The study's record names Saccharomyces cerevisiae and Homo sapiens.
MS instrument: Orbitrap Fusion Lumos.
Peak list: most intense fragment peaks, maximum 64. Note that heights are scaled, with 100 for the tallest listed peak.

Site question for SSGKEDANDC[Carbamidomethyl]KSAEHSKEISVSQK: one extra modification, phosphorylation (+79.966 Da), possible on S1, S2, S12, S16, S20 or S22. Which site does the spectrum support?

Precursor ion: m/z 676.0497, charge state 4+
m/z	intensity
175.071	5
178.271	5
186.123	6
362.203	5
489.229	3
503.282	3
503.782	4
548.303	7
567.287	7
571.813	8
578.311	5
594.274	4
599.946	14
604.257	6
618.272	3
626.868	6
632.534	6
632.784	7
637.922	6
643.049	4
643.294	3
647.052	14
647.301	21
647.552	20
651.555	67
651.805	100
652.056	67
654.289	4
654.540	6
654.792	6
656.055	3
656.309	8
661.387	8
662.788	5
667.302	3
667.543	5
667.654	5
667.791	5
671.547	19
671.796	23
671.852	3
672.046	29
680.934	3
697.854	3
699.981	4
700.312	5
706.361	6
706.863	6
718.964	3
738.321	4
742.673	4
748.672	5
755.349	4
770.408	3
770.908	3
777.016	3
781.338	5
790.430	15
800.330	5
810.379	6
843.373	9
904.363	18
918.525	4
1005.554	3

The signal assigned to y9^2 at 503.282, y10^2 at 571.813 and y9 at 1005.554 is compatible with S12 and not with S16. When tested against y10^2 at 571.813, y6 at 661.387 and y7 at 790.430, the placement at S12 holds and the placement at S20 does not. It is S12, and not S2, that fits y15^3 at 599.946, b6 at 604.257 and b9 at 904.363. The peptide is SSGKEDANDC[Carbamidomethyl]KS[Phospho]AEHSKEISVSQK, with the modification on S12.

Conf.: 99%
Marked peaks: precursor-98^4 M+1 at 651.805, precursor-98^4 M+2 at 652.056, precursor-98^4 at 651.555, precursor-17^4 M+1 at 672.046, precursor-17^4 at 671.796, precursor-18^4 at 671.547, b9 at 904.363, y7 at 790.430, y15^3 at 599.946, y6 at 661.387, y10^2 at 571.813, y5 at 548.303, y22^4 M+1 at 632.784, y13-98^2 M+1 at 706.863, b17^3 at 637.922, y23^4 M+1 at 654.540, y22^4 at 632.534, b6 at 604.257, y23^4 M+2 at 654.792, y13-98^2 at 706.361, y20^3 at 781.338, y3 at 362.203, y18^3 M+1 at 700.312, b2 at 175.071, y23^4 at 654.289, y9^2 M+1 at 503.782, y19^3 at 738.321, y13^2 at 755.349, y8 at 918.525, y18^3 at 699.981, y14-98^2 M+1 at 770.908, y9^2 at 503.282, y9 at 1005.554, y12^2 at 671.852, b18^3 at 680.934, b5 at 489.229, y14-98^2 at 770.408, y21^4 at 618.272